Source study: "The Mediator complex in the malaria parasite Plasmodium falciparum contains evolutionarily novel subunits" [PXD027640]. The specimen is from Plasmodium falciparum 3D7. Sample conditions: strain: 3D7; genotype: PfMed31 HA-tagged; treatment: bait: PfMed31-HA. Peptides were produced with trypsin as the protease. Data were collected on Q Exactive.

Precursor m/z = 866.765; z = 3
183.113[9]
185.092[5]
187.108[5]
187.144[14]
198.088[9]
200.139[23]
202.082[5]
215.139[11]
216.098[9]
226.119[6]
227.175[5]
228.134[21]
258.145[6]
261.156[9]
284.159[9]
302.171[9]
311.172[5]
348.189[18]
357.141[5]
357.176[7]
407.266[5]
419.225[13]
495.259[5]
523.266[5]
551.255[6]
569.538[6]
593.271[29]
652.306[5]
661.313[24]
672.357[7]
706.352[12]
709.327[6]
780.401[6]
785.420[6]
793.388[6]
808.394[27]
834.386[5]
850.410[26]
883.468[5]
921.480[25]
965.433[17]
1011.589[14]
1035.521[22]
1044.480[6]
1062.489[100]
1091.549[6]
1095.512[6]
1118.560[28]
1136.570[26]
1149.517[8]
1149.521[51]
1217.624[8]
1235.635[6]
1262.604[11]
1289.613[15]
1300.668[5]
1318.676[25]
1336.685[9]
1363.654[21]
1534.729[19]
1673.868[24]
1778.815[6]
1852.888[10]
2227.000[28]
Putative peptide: NLEGHTGVLNTVTISPDGSLC(+71.04)ASGGK
Estimated confidence: probable, 90%
Could also be: none
PTMs: propionamide on C21 | Elemental formula: C108H180N32O40S | Backbone bonds with an ion: 21 of 25 | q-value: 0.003 | Source protein: Receptor for activated c kinase (PF3D7_0826700, Q8IBA0) | Location: 196-221 | Neutral mass: 2597.273 Da | Residues whose order the peaks leave open: N1-L2, G4-H5, G24-K26
Assigned peaks:
- y11, 1062.489
- y12, 1149.521
- y6, 593.271
- b11-H2O, 1118.560
- b8, 808.394
- b11, 1136.570
- y9, 850.410
- b13-H2O, 1318.676
- b9, 921.480
- a2, 200.139
- b10, 1035.521
- b2, 228.134
- y14, 1363.654
- y4, 348.189
- y10, 965.433
- int TI-CO, 187.144
- y5, 419.225
- y7, 706.352
- y13, 1262.604
- int TI, 215.139
- int NT-H2O, 198.088
- y3, 261.156
- int TVT, 302.171
- int TVT-H2O, 284.159
- b13, 1336.685
- int NT, 216.098
- b12-H2O, 1217.624
- b3, 357.176
- int TGV, 258.145
- b7, 709.327
- b12, 1235.635
- y11-H2O, 1044.480
- b5, 551.255
- a8, 780.401
- y8, 793.388
- a5, 523.266
- y2-NH3, 187.108
- int SPDG, 357.141
- int SGG, 202.082
- int SP, 185.092
- b6, 652.306